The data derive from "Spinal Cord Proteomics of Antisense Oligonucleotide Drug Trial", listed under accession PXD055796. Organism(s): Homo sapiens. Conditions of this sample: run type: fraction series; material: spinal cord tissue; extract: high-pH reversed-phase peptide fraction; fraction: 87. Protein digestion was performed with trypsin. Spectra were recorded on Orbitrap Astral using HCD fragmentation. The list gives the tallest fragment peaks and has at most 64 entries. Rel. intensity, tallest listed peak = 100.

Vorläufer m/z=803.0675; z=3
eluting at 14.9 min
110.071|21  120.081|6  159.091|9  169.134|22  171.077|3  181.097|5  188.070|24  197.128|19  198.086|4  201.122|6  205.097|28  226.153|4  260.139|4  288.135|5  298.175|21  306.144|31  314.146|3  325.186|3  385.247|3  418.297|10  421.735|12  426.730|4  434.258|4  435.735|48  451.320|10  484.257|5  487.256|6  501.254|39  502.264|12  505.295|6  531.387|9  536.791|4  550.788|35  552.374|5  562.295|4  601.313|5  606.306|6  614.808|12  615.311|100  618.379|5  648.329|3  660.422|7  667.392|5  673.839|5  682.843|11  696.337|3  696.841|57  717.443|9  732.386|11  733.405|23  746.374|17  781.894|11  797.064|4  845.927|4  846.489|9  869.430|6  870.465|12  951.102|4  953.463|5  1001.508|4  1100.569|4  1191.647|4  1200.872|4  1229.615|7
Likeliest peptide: [TMTpro]-EALDHMVEYVAQNTPVTW
Conf.: 0.99
Mods: a TMTpro tag on the N-terminus
Formula: C102[13C]7H164N24[15N]2O33S
Calculated mass: 2406.1850 Da
Mass error: -1.8 ppm
Matched intensity: 73%
Bonds covered: 15 of 17
Protein match: Perilipin-3 (PLIN3, O60664)
Protein positions: 399-416
Cleavage: one end was not made by the enzyme
Ion assignments: 110.071 (imm. H) | 159.091 (imm. W) | 169.134 (internal-PV-28) | 197.128 (internal-PV) | 201.122 (internal-VT) | 205.097 (y1) | 288.135 (y2-18) | 298.175 (internal-TPV) | 306.144 (y2) | 314.146 (internal-AQN) | 426.730 (b5-18(2+)) | 434.258 (b1) | 435.735 (b5(2+)) | 484.257 (y4-18) | 501.254 (b6(2+)) | 502.264 (y4) | 505.295 (b2) | 550.788 (b7(2+)) | 606.306 (b8-18(2+)) | 615.311 (b8(2+)) | 618.379 (b3) | 696.841 (b9(2+)) | 733.405 (b4) | 746.374 (b10(2+)) | 781.894 (b11(2+)) | 797.064 (precursor-18(3+)) | 845.927 (b12(2+)) | 870.465 (b5) | 953.463 (b14(2+)) | 1001.508 (b6) | 1100.569 (b7) | 1229.615 (b8)